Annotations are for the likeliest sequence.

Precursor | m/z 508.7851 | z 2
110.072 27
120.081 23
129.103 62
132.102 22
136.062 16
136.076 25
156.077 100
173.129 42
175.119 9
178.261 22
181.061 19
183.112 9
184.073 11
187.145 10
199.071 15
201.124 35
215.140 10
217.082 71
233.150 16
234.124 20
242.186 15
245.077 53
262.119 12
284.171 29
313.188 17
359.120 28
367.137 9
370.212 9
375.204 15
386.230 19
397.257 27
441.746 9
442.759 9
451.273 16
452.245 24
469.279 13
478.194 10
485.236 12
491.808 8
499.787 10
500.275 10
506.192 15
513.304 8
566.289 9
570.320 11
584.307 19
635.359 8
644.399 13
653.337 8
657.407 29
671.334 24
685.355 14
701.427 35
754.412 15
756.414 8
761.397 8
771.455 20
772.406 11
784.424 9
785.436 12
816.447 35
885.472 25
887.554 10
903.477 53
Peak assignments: 132.102 [y1]; 173.129 [a2]; 183.112 [b2-H2O]; 201.124 [b2]; 215.140 [y2-H2O]; 233.150 [y2]; 313.188 [internal PSK]; 370.212 [internal GPSK]; 452.245 [y9++]; 499.787 [precursor-H2O++]; 500.275 [precursor-NH3++]; 513.304 [internal PSKVT]; 644.399 [y6]; 685.355 [b7]; 701.427 [y7]; 784.424 [b8]; 816.447 [y8]; 885.472 [b9]; 903.477 [y9]
First choice: ISDGPSKVTL, 99%
Molecular formula: C44H77N11O16; Error: +0.7 ppm; Matched intensity: 30%; Bond coverage: 7 of 9; Source protein: Coilin (COIL, P38432); Observed mass: 1015.556 Da
Further peaks fit a co-eluting peptide: DENFILKH [z=2] - 156.077 [y1]; 245.077 [b2]; 284.171 [y2]; 359.120 [b3]; 397.257 [y3]; 506.192 [b4]; 657.407 [y5]; 771.455 [y6]

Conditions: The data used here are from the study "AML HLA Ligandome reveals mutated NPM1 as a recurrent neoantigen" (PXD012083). The biological material was derived from Homo sapiens. Conditions of this sample: clinical group: acute myeloid leukemia; extract: HLA-bound peptides (immunoprecipitation). The workflow contained no protease digestion step. Spectra were acquired by HCD fragmentation.